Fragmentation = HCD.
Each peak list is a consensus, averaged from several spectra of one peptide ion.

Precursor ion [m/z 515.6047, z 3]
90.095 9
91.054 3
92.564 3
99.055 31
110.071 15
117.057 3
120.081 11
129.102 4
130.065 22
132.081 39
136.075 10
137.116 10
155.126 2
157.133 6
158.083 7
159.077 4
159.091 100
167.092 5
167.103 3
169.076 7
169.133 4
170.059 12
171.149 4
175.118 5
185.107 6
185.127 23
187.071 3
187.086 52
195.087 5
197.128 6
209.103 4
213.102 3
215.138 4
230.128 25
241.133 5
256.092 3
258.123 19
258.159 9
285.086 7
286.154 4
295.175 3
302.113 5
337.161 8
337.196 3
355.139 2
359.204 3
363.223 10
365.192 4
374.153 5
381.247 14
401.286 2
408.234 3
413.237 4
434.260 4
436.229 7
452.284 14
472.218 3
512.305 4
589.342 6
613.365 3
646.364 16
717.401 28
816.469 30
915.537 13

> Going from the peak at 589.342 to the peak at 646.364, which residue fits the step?
Spacing 57.022 -> glycine (G), residue mass 57.021.

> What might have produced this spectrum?
AWDAWVVAGHAPVR[+10.0083] - 0.99

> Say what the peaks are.
159.091 -> imm W, 816.469 -> y8, 717.401 -> y7, 230.128 -> a2, 185.127 -> y1, 258.123 -> b2, 646.364 -> y6, 110.071 -> imm H, 452.284 -> y4, 381.247 -> y3, 915.537 -> y9, 258.159 -> WV-CO internal, 337.161 -> AGHA internal, 197.128 -> PV internal, 589.342 -> y5, 167.092 -> GH-CO internal, 195.087 -> GH internal, 302.113 -> WD internal, 209.103 -> HA internal, 159.077 -> DA-CO internal, 169.133 -> PV-CO internal, 365.192 -> VAGH internal, 286.154 -> WV internal, 295.175 -> y5²⁺, 359.204 -> y7²⁺, 187.071 -> DA internal, 472.218 -> DAWV internal, 355.139 -> b3-H2O

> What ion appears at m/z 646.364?
Identity of m/z 646.364: y6 - the last 6 residues (GHAPVR), charge 1+.

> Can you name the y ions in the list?
y1, y3, y4, y5, y6, y7, y8 and y9.

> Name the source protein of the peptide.
RutC family protein YoaB (yoaB, P0AEB7), residues 79 to 92.